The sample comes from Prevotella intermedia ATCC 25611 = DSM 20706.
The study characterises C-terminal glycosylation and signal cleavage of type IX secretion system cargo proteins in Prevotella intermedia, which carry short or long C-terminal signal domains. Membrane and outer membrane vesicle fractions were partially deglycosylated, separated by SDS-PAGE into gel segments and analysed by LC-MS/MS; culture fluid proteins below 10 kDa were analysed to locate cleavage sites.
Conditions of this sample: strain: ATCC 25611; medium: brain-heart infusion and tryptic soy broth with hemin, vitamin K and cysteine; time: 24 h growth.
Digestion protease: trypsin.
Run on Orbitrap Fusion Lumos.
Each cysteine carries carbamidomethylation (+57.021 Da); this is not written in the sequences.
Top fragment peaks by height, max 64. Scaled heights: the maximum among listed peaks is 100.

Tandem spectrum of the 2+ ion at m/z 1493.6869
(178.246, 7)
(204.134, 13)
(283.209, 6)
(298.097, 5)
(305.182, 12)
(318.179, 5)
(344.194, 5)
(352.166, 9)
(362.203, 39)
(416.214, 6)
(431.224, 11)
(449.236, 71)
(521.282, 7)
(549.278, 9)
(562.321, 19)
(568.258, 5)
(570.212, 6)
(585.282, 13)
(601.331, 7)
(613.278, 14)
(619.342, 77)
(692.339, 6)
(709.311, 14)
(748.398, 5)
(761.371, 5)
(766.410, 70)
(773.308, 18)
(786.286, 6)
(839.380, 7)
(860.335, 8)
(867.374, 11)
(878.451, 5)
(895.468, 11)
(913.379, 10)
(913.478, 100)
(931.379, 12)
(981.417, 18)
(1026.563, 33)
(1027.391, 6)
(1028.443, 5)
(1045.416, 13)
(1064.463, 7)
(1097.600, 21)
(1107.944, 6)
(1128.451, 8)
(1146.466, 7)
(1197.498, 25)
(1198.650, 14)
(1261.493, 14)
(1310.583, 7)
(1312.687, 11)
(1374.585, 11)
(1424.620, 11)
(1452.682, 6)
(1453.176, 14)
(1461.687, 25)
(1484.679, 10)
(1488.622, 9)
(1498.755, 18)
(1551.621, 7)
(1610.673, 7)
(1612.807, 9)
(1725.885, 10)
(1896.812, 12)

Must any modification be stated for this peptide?
Yes - oxidation on M5.

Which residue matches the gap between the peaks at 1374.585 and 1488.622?
A gap of 114.037 fits asparagine (N), residue mass 114.043.

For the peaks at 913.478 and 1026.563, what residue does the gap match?
Observed difference: 113.085. Matching residue: leucine or isoleucine (L/I). Residue mass: 113.084.

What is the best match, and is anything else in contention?
GIASM(ox)HCSANTDLNGENTAIFFGLSGTGK, 99%

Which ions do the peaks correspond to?
y2 = 204.13 | y3 = 305.18 | y4 = 362.20 | y5 = 449.24 | y6 = 562.32 | y7 = 619.34 | y8 = 766.41 | y9 = 913.48 | y10 = 1026.56 | y11 = 1097.60 | y12 = 1198.65 | y13 = 1312.69 | y15 = 1498.76 | y16 = 1612.81 | y17 = 1725.89 | b6 = 613.28 | b7 = 773.31 | b8 = 860.34 | b9 = 931.38 | b10 = 1045.42 | b11 = 1146.47 | b12 = 1261.49 | b13 = 1374.59 | b14 = 1488.62 | y4-H2O = 344.19 | y5-H2O = 431.22 | y7-H2O = 601.33 | y8-H2O = 748.40 | y9-H2O = 895.47 | b6-CH4SO = 549.28 | b7-CH4SO = 709.31 | b9-CH4SO = 867.37 | b10-CH4SO = 981.42 | b11-H2O = 1128.45 | b12-CH4SO = 1197.50 | b13-CH4SO = 1310.58 | b14-CH4SO = 1424.62 | b19-CH4SO = 1896.81 | b20-H2O^2+ = 1028.44 | a6 = 585.28 | parent-CH4SO^2+ = 1461.69 | parent-H2O^2+ = 1484.68 | internal-HC = 298.10 | internal-FGL = 318.18 | internal-FFG = 352.17

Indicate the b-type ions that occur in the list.
b6, b7, b8, b9, b10, b11, b12, b13 and b14.

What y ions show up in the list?
y2, y3, y4, y5, y6, y7, y8, y9, y10, y11, y12, y13, y15, y16 and y17.